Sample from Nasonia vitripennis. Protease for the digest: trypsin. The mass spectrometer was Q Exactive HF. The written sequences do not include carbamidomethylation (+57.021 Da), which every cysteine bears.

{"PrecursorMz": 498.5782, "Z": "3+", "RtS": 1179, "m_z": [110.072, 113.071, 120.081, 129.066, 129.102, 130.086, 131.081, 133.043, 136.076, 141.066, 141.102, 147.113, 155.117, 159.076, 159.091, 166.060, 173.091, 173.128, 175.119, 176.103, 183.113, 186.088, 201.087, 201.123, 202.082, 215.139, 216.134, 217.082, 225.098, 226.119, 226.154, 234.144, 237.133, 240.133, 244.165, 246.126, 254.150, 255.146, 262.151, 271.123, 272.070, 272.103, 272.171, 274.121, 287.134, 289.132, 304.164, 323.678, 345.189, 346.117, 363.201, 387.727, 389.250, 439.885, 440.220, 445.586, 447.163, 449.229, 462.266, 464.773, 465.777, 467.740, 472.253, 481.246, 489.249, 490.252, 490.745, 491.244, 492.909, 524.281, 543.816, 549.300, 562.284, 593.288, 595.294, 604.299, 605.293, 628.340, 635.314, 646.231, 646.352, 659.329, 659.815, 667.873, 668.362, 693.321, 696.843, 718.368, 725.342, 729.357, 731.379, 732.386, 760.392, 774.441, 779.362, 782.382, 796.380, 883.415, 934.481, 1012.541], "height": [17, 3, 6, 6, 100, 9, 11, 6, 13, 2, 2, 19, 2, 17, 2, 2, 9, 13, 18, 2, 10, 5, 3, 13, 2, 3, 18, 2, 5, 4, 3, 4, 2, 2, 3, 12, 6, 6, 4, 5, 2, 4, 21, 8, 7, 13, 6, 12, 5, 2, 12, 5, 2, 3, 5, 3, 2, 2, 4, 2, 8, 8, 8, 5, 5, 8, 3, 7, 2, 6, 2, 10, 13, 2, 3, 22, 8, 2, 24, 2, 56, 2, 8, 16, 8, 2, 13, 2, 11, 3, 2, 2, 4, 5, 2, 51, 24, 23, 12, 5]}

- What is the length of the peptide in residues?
  13 residues in total.

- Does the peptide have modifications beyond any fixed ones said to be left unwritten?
  None to report.

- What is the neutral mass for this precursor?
  The expression (m/z − 1.00728) × 3 evaluates to 1492.713 Da.

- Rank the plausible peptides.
  TGQCICKPSVTSR (confidence 0.99)

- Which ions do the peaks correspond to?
  131.081 (a2+) | 133.043 (imm. C(cam)) | 141.066 (b2-H2O+) | 159.076 (b2+) | 175.119 (y1+) | 262.151 (y2+) | 287.134 (b3+) | 323.678 (y6++) | 345.189 (y3-H2O+) | 346.117 (int(GQC)) | 363.201 (y3+) | 387.727 (y7++) | 447.163 (b4+) | 462.266 (y4+) | 467.740 (y8++) | 492.909 (parent-NH3+++) | 524.281 (y9++) | 549.300 (y5+) | 595.294 (y10-H2O++) | 604.299 (y10++) | 628.340 (y6-H2O+) | 646.352 (y6+) | 659.329 (y11-H2O++) | 659.815 (y11-NH3++) | 696.843 (y12++) | 774.441 (y7+) | 934.481 (y8+)

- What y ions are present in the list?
  y1, y2, y3, y4, y5, y6, y7, y8, y9, y10 and y12.

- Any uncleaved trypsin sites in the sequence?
  It has none.

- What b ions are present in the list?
  b2, b3 and b4.